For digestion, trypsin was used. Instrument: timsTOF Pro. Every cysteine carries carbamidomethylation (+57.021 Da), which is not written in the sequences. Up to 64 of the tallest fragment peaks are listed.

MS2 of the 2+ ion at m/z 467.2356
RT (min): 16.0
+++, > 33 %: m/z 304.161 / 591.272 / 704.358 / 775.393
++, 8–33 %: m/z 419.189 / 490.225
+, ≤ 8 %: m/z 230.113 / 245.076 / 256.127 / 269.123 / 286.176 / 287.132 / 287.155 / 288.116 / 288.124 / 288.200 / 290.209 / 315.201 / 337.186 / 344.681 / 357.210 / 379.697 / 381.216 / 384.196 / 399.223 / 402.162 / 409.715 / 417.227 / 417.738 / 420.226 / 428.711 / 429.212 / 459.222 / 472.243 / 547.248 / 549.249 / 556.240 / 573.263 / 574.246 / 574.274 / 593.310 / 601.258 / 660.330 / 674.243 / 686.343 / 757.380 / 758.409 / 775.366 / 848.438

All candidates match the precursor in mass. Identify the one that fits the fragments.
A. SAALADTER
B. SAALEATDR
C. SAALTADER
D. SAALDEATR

Option C. The b and y ions that match come to 5 for A, 5 for B, 7 for C and 4 for D.

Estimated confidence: 99%
Peak labels:
y2: 304.161
y3: 419.189
y4: 490.225
y5: 591.272
y6: 704.358
y7: 775.393
b3: 230.113
y2-NH3: 287.132
y3-NH3: 402.162
y5-H2O: 573.263
y5-NH3: 574.246
y6-H2O: 686.343
y7-H2O: 757.380
int DE: 245.076
int ALT: 286.176
int TAD: 288.116
int AALT: 357.210